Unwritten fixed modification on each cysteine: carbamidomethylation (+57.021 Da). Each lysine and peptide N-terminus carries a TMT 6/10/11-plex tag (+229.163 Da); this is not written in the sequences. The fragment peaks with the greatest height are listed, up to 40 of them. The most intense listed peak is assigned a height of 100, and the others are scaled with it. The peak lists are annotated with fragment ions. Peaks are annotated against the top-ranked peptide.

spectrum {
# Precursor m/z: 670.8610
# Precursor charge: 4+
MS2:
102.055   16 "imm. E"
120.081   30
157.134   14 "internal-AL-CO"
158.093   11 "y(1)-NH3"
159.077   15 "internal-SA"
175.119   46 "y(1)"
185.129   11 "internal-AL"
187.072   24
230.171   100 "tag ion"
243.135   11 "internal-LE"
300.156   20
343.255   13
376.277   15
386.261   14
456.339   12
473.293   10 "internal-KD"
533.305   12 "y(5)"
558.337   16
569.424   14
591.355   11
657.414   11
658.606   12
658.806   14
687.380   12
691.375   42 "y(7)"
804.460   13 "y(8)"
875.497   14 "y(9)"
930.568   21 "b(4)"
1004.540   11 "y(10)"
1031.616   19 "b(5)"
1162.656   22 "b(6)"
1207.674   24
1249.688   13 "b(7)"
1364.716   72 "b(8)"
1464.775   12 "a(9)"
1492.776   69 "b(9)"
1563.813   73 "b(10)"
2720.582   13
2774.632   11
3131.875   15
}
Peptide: VEKDTMSDQALEALSASLGTR
Estimated confidence: 99%
Other candidates: none
Modified residues: only the fixed ones
Mass error: -0.2 ppm
Bonds covered: 13 of 20
Order not fixed by the main ion series: V1-D4, S15-A16, S17-T20

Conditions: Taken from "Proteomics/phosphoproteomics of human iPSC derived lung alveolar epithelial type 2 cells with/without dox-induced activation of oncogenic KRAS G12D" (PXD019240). The specimen is from Homo sapiens. The sample: strain: iPSC line with NKX2-1 GFP and SFTPC tdTomato reporters; material: iPSC-derived alveolar epithelial type 2 cells; genotype: doxycycline-inducible KRAS G12D in AAVS1; extract: whole proteome; tmt mix: doxycycline vs vehicle. Proteins were cut into peptides with trypsin. MS used: Q Exactive HF-X. These are deconvoluted peaks, so an ion of higher charge, the precursor included, can appear at its 1+ m/z.